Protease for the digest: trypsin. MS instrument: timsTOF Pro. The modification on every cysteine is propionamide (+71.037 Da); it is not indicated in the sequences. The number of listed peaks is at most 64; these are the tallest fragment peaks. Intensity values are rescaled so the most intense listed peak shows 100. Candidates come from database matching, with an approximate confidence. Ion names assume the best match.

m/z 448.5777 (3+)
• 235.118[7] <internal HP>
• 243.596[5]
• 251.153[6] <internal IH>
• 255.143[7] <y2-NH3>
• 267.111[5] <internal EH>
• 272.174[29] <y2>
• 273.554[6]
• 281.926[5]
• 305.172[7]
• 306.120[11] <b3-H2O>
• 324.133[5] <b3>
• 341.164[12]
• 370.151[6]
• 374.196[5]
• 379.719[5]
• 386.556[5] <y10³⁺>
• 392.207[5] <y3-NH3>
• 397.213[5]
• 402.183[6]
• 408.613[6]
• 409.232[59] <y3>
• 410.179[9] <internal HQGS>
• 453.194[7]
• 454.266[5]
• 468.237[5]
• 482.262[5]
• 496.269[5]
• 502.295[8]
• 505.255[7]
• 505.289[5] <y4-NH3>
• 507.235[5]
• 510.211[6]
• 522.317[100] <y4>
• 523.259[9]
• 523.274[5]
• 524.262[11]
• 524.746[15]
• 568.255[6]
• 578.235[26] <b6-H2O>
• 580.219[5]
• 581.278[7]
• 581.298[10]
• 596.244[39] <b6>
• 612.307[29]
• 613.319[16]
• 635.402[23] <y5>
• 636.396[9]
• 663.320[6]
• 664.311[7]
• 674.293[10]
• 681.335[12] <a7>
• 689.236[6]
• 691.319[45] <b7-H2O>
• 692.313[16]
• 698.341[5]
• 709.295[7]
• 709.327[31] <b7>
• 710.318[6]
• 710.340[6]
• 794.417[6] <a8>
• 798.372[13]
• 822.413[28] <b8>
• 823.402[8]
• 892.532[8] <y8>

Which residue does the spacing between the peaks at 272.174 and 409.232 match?
The difference is 137.058, which corresponds to histidine (H), residue mass 137.059.

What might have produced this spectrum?
GEHQGSLIIHPR (prob. 99%)